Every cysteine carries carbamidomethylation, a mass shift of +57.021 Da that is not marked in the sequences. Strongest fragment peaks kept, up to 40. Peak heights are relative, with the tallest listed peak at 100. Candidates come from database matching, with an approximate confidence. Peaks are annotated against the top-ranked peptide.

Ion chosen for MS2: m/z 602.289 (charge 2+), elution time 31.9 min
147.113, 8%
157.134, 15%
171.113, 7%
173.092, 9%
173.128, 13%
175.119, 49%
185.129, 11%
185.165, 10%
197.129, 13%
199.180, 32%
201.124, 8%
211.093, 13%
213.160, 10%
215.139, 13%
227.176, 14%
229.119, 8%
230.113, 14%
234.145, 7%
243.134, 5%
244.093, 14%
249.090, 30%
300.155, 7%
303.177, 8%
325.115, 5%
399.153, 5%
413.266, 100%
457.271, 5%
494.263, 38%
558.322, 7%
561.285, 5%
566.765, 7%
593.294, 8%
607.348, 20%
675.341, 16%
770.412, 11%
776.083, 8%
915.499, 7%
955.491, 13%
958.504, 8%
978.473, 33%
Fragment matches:
y4: 494.263
b2: 249.090
y5: 607.348
y8: 955.491
y6: 770.412
y1: 147.113
y2: 234.145
Best hit: M[Oxidation]TANYILM[Oxidation]SK [0.99]
Modified residues: oxidation on M1 and oxidation on M8; Calculated monoisotopic mass: 1202.5675 Da; Explained intensity: 21%; Order taken from the database: M1-T2, A3-N4, L7-M8

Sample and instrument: The enzyme used for digestion was trypsin. Data were collected on Q Exactive.